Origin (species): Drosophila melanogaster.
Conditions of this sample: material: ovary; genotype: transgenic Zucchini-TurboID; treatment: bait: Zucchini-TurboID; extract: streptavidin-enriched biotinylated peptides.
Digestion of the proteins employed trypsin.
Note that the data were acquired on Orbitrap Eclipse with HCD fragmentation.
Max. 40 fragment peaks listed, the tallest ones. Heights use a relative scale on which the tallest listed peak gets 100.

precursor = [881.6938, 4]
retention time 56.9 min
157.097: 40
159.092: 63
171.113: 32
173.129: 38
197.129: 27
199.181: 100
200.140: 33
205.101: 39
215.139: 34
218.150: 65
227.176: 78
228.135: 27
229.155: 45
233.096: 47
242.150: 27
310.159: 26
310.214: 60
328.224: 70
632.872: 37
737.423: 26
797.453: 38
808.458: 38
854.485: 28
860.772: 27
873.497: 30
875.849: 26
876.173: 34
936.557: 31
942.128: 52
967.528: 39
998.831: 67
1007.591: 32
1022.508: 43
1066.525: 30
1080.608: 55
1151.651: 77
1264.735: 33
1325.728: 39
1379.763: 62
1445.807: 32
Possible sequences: {"LLTMAGIEDC[Carbamidomethyl]YTSARGSTGTLGNFAKATYAAIAK": "90%"}
Modifications: carbamidomethylation on C10
Formula: C153H247N41O50S2
Calculated monoisotopic mass: 3522.7487 Da
Precursor mass error: -0.7 ppm
Matched intensity: 56%
Bonds covered: 12 of 33
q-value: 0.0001
Precursor neutral mass: 3522.746 Da
Peak labels: 171.113 [internal GI], 197.129 [internal LT-H2O], 199.181 [a_2], 200.140 [y_2-H2O], 205.101 [internal TM-CO], 215.139 [internal LT], 218.150 [y_2], 227.176 [b_2], 233.096 [internal TM], 242.150 [internal AGI], 310.214 [b_3-H2O], 328.224 [b_3], 737.423 [y_7], 808.458 [y_8], 860.772 [y_25+++], 936.557 [y_9], 942.128 [y_27+++], 998.831 [y_29+++], 1007.591 [y_10], 1022.508 [y_30+++], 1325.728 [y_13]